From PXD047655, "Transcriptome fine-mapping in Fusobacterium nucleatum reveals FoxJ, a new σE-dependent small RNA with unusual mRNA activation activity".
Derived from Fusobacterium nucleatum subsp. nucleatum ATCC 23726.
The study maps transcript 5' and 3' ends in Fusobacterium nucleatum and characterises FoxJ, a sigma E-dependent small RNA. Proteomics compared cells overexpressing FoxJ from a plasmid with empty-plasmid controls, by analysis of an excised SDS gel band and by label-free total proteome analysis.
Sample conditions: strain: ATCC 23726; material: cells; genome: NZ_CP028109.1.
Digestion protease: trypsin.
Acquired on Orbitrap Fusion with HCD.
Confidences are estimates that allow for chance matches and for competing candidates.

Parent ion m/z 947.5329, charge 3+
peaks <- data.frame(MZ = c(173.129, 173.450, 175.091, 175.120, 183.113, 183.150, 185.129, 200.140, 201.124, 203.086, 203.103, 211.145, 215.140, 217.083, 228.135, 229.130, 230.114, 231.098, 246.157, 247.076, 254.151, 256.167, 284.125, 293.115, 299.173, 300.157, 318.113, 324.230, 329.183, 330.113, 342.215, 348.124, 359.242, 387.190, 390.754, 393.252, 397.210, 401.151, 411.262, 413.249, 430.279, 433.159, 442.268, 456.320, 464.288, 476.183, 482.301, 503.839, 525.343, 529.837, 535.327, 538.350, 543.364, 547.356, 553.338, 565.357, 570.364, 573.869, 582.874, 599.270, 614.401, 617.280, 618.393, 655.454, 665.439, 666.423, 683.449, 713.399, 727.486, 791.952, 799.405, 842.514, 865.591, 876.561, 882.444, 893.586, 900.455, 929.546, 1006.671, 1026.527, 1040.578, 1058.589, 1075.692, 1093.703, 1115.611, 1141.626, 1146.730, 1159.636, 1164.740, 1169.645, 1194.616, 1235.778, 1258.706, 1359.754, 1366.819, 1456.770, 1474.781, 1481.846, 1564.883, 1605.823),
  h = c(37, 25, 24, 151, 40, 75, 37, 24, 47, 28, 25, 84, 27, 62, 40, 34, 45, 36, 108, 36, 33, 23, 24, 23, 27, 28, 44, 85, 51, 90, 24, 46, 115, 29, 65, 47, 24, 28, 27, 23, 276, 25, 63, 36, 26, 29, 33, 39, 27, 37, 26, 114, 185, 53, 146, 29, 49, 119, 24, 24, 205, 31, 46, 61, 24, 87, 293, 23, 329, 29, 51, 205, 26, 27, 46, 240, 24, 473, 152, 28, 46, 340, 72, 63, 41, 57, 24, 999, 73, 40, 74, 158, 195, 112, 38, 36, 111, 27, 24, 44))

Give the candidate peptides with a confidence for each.
KITLNLPILSAAMDTVTESDLAIALAR
Estimated probability: 0.99

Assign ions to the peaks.
173.129 → int LS-CO
175.091 → int AM-CO
175.120 → y1
183.113 → int LS-H2O
183.150 → int LP-CO
185.129 → int LA
200.140 → int LN-CO
201.124 → int LS
203.086 → int AM
203.103 → int TE-CO
211.145 → int LP
215.140 → int IT
217.083 → int DT
228.135 → int LN
229.130 → y2-NH3
230.114 → int SAA
231.098 → int TE
246.157 → y2
247.076 → int MD
256.167 → int AIA
300.157 → int DLA
318.113 → int AMD
324.230 → int LPI
329.183 → int TLN
330.113 → int MDT-H2O
342.215 → y3-NH3
348.124 → int MDT
359.242 → y3
387.190 → int SDLA
390.754 → b7^2+
411.262 → int PILS
413.249 → y4-NH3
430.279 → y4
433.159 → int TESD
442.268 → int ITLN
456.320 → b4
482.301 → int PILSA
503.839 → b9^2+
538.350 → b10-H2O^2+
543.364 → y5
547.356 → b10^2+
553.338 → b5-NH3
570.364 → b5
573.869 → b11-H2O^2+
582.874 → b11^2+
614.401 → y6
618.393 → b12^2+
655.454 → a6
665.439 → b6-H2O
666.423 → b6-NH3
683.449 → b6
727.486 → y7
791.952 → b15^2+
842.514 → y8
865.591 → a8
876.561 → b8-NH3
893.586 → b8
929.546 → y9
1006.671 → b9
1040.578 → y10-H2O
1058.589 → y10
1075.692 → b10-H2O
1093.703 → b10
1141.626 → y11-H2O
1146.730 → b11-H2O
1159.636 → y11
1164.740 → b11
1235.778 → b12
1258.706 → y12
1359.754 → y13
1366.819 → b13
1456.770 → y14-H2O
1474.781 → y14
1481.846 → b14
1564.883 → b15-H2O
1605.823 → y15

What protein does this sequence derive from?
Inosine-5'-monophosphate dehydrogenase (guaB, D5RBF8), residues 38 to 64.

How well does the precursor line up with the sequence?
Compared with the calculated m/z (947.5316), the error amounts to +1.4 ppm.